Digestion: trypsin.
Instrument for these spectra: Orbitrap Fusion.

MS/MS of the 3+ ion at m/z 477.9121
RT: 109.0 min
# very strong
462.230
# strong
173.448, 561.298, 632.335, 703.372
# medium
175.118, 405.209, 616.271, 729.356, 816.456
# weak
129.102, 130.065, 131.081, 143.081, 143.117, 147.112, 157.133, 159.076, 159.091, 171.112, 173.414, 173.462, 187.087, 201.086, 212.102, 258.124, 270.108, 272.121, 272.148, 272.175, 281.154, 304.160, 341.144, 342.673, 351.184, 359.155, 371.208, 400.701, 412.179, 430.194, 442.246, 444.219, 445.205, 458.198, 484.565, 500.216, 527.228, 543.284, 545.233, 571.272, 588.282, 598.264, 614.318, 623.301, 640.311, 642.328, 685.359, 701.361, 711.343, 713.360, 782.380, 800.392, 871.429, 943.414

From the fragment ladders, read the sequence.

Given a precursor m/z of 477.9121 and a charge of 3+, the neutral mass equals 1430.714 Da.

Beginning at water plus a proton (19.018), read the y ions from the C-terminus:
y1 175.118: +156.100 = R
y2 304.160: +129.042 = E
y3 405.209: +101.049 = T
y4 462.230: +57.021 = G
y5 561.298: +99.068 = V
y6 632.335: +71.037 = A
y7 703.372: +71.037 = A
y8 816.456: +113.084 = L/I
Whole peptide (MH+) minus the last y ion: 615.27 = a gap of unknown composition

b series (read from the N-terminus; start 1.007, a proton):
b2 159.076: +158.069 = a gap consistent with A + S, or G + T
b4 359.155: +200.079 = a gap consistent with A + E, or C + P
b5 430.194: +71.039 = A
b6 616.271: +186.077 = W
b7 729.356: +113.085 = L/I
b8 800.392: +71.036 = A
b9 871.429: +71.037 = A

From these steps alone: {158.069}{200.079}AWLAAVGTER. Leu and Ile weigh the same, so both are written L.

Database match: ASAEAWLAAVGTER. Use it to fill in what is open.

The gap of 158.069 is AS, calculated 158.069.
The gap of 200.079 is AE, calculated 200.080.
Whole peptide: calculated 1430.715 Da, measured 1430.714.

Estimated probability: 99%
Marked peaks: {"131.081": "a2", "143.081": "internal-AA", "143.117": "internal-AV-28", "159.076": "b2", "159.091": "immonium W", "171.112": "internal-AV", "175.118": "y1", "201.086": "internal-AE", "212.102": "b3-18", "258.124": "internal-AW", "272.148": "y5-18^2+", "281.154": "y5^2+", "304.160": "y2", "341.144": "b4-18", "359.155": "b4", "371.208": "internal-AWL", "405.209": "y3", "412.179": "b5-18", "430.194": "b5", "442.246": "internal-AWLA", "444.219": "y4-18", "445.205": "y4-17", "462.230": "y4", "543.284": "y5-18", "561.298": "y5", "598.264": "b6-18", "616.271": "b6", "632.335": "y6", "685.359": "y7-18", "701.361": "a7", "703.372": "y7", "711.343": "b7-18", "729.356": "b7", "782.380": "b8-18", "800.392": "b8", "816.456": "y8", "871.429": "b9"}